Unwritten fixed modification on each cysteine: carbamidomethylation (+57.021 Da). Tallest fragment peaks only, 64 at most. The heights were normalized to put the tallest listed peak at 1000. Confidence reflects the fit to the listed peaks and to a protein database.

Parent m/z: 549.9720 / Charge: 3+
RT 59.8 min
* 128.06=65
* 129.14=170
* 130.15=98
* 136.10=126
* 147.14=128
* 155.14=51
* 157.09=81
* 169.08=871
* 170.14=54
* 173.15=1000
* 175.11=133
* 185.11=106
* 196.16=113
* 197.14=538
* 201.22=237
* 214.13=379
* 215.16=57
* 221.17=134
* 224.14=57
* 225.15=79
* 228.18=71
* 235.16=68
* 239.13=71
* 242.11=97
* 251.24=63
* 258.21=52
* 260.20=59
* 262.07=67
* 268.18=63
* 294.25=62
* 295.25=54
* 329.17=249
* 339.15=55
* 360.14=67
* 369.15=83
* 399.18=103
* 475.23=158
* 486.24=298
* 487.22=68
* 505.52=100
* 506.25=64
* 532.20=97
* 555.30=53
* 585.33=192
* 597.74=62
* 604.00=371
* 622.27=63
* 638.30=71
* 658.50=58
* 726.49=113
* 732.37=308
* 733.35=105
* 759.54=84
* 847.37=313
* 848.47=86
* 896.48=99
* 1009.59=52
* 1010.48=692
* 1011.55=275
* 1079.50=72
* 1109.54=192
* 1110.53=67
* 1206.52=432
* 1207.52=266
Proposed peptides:
#1 PVAADGQLHTLGDLLK (prob. 99%)
PTMs: none
Elemental formula: C73H122N20O23
Monoisotopic mass: 1646.8992 Da
Precursor mass error: -3.0 ppm
Matched intensity: 26%
Source protein: Autophagy protein 5 (ATG5, Q9H1Y0)
Position in protein: 205-220
Measured neutral mass: 1646.894 Da
Peak annotations:
* 128.06=65 n/a
* 129.14=170 y1-H2O
* 130.15=98 n/a
* 136.10=126 n/a
* 147.14=128 y1
* 155.14=51 n/a
* 157.09=81 n/a
* 169.08=871 a2
* 170.14=54 n/a
* 173.15=1000 n/a
* 175.11=133 n/a
* 185.11=106 n/a
* 196.16=113 n/a
* 197.14=538 b2
* 201.22=237 n/a
* 214.13=379 n/a
* 215.16=57 n/a
* 221.17=134 n/a
* 224.14=57 n/a
* 225.15=79 n/a
* 228.18=71 n/a
* 235.16=68 n/a
* 239.13=71 n/a
* 242.11=97 y2-H2O
* 251.24=63 n/a
* 258.21=52 n/a
* 260.20=59 y2
* 262.07=67 n/a
* 268.18=63 b3
* 294.25=62 n/a
* 295.25=54 n/a
* 329.17=249 n/a
* 339.15=55 b4
* 360.14=67 n/a
* 369.15=83 n/a
* 399.18=103 y11^3
* 475.23=158 n/a
* 486.24=298 n/a
* 487.22=68 n/a
* 505.52=100 y9^2
* 506.25=64 n/a
* 532.20=97 n/a
* 555.30=53 n/a
* 585.33=192 n/a
* 597.74=62 y11^2
* 604.00=371 n/a
* 622.27=63 b7-NH3
* 638.30=71 b13^2
* 658.50=58 y6
* 726.49=113 y14^2
* 732.37=308 n/a
* 733.35=105 n/a
* 759.54=84 y7
* 847.37=313 n/a
* 848.47=86 n/a
* 896.48=99 y8
* 1009.59=52 y9
* 1010.48=692 n/a
* 1011.55=275 n/a
* 1079.50=72 n/a
* 1109.54=192 n/a
* 1110.53=67 n/a
* 1206.52=432 n/a
* 1207.52=266 n/a

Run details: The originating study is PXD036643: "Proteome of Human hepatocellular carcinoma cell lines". The sample comes from Homo sapiens. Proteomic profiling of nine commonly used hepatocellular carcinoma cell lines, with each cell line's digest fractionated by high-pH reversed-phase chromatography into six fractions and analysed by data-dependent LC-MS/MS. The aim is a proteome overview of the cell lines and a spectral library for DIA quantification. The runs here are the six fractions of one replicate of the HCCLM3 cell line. Experimental condition: run type: fraction series; strain: HCCLM3; material: cultured cells; health: hepatocellular carcinoma; medium: DMEM with 10% fetal bovine serum; extract: whole-cell lysate tryptic peptides, high-pH reversed-phase fractionated; fraction: 6. Cleaved with trypsin. The instrument in this experiment was Q Exactive HF; ions were fragmented by HCD. Fragment tolerance: 0.5 m/z.